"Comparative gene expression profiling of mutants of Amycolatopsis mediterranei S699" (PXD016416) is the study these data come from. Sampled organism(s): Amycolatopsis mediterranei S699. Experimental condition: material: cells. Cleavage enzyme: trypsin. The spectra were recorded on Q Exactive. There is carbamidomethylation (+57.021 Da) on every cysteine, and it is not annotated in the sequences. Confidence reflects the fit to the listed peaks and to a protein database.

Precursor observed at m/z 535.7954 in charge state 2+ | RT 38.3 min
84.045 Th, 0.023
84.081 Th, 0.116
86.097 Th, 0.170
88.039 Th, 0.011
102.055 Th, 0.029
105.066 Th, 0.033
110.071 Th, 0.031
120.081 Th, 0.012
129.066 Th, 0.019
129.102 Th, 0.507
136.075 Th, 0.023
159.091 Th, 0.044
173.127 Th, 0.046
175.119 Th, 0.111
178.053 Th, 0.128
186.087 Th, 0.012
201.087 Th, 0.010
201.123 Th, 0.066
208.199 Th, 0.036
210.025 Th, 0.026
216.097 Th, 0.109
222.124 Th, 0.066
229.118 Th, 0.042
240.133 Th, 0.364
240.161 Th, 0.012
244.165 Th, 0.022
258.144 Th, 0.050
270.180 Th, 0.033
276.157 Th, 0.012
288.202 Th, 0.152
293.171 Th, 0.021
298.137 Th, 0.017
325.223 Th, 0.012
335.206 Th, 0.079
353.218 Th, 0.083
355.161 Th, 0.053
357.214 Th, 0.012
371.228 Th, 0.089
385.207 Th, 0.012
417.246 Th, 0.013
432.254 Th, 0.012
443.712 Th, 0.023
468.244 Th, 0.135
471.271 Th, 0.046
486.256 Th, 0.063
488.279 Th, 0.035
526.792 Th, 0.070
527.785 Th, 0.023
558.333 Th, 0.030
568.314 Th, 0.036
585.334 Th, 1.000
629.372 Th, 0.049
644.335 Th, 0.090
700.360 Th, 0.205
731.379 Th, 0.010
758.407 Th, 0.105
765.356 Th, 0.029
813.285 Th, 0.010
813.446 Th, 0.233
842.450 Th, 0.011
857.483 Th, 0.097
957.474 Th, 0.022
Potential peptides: {"EKLDPAELR": "almost certain, 99%"}
Chemical formula: C46H79N13O16
Precursor mass error: -0.5 ppm
Intensity explained: 63%
Bond coverage: 8 of 8
Protein match: Membrane spanning protein (RAM_02195, A0A9R0NQV5)
Protein positions: 72-80
Protein's organism: Amycolatopsis mediterranei
Measured neutral mass: 1069.576 Da
Order not fixed by the main ion series: none
Fragment matches: 175.119 is y1; 288.202 is y2; 417.246 is y3; 488.279 is y4; 585.334 is y5; 293.171 is y5^2+; 700.360 is y6; 813.446 is y7; 471.271 is y8^2+; 258.144 is b2; 371.228 is b3; 486.256 is b4; 568.314 is y5-17; 240.133 is b2-18; 353.218 is b3-18; 468.244 is b4-18; 102.055 is a1; 526.792 is precursor-18^2+; 201.087 is internal AE; 201.123 is internal LD-28; 229.118 is internal LD; 298.137 is internal PAE; 357.214 is internal KLD; 84.045 is E-18 immonium; 84.081 is K-17 immonium; 86.097 is L/I immonium; 88.039 is D immonium